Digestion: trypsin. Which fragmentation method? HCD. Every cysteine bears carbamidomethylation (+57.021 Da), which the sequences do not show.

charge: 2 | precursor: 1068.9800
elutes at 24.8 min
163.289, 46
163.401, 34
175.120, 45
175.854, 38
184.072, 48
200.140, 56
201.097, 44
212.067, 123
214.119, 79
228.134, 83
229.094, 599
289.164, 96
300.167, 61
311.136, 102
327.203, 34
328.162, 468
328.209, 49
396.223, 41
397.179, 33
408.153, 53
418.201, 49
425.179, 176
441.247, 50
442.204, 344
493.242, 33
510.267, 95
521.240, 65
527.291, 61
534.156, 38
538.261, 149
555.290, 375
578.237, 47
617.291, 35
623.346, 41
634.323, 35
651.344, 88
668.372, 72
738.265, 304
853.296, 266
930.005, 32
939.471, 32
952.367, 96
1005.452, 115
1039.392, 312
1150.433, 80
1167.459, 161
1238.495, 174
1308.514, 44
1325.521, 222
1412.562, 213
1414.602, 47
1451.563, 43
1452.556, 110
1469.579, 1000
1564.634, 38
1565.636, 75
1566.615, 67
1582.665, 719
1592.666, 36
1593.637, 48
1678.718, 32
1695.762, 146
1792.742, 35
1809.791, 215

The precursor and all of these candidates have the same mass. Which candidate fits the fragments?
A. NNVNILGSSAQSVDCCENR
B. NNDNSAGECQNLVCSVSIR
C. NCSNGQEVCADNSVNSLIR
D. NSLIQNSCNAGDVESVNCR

Candidate A. Matched b and y ions stand at 21 for A, 2 for B, 1 for C and 1 for D.

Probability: 99%
Identified fragments: 175.120 y1+ | 200.140 NI-CO internal | 201.097 a2+ | 212.067 b2-NH3+ | 214.119 NV internal | 228.134 NI internal | 229.094 b2+ | 289.164 y2+ | 300.167 a3+ | 311.136 b3-NH3+ | 327.203 VNI internal | 328.162 b3+ | 418.201 y3+ | 425.179 b4-NH3+ | 441.247 NVNI internal | 442.204 b4+ | 527.291 a5+ | 538.261 b5-NH3+ | 555.290 b5+ | 578.237 y4+ | 651.344 b6-NH3+ | 668.372 b6+ | 738.265 y5+ | 853.296 y6+ | 952.367 y7+ | 1039.392 y8+ | 1150.433 y9-NH3+ | 1167.459 y9+ | 1238.495 y10+ | 1308.514 y11-NH3+ | 1325.521 y11+ | 1412.562 y12+ | 1451.563 y13-H2O+ | 1452.556 y13-NH3+ | 1469.579 y13+ | 1564.634 y14-H2O+ | 1565.636 y14-NH3+ | 1582.665 y14+ | 1678.718 y15-NH3+ | 1695.762 y15+ | 1792.742 y16-NH3+ | 1809.791 y16+